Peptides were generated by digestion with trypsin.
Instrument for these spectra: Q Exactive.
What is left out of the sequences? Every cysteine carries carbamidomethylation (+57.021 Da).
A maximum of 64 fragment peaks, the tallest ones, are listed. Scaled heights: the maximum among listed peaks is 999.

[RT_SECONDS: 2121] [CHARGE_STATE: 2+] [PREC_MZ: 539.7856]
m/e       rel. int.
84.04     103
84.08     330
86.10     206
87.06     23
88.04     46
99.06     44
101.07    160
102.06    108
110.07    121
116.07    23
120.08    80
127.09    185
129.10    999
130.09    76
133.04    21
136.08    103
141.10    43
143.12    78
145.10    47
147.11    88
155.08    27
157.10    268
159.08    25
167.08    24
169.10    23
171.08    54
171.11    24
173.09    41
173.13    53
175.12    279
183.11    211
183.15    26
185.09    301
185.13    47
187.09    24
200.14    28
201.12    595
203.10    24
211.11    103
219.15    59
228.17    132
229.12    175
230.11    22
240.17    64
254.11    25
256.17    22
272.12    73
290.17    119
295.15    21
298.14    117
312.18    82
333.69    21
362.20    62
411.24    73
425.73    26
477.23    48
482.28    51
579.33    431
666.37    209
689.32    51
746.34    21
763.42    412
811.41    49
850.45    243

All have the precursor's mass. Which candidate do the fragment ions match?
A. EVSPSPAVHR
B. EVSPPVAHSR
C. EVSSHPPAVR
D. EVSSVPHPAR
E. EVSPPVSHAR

Option A: EVSPSPAVHR.

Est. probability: 0.99
What each peak is: 84.04 (imm E-H2O) | 102.06 (a_1) | 110.07 (imm H) | 141.10 (internal-PA-CO) | 143.12 (internal-AV-CO) | 157.10 (internal-SP-CO) | 167.08 (internal-SP-H2O) | 169.10 (internal-PA) | 171.11 (internal-AV) | 175.12 (y_1) | 185.09 (internal-SP) | 201.12 (a_2) | 211.11 (b_2-H2O) | 229.12 (b_2) | 254.11 (internal-SPS-H2O) | 272.12 (internal-SPS) | 290.17 (y_5^2) | 295.15 (y_2-NH3) | 298.14 (b_3-H2O) | 312.18 (y_2) | 333.69 (y_6^2) | 411.24 (y_3) | 425.73 (y_8^2) | 482.28 (y_4) | 579.33 (y_5) | 666.37 (y_6) | 763.42 (y_7) | 850.45 (y_8)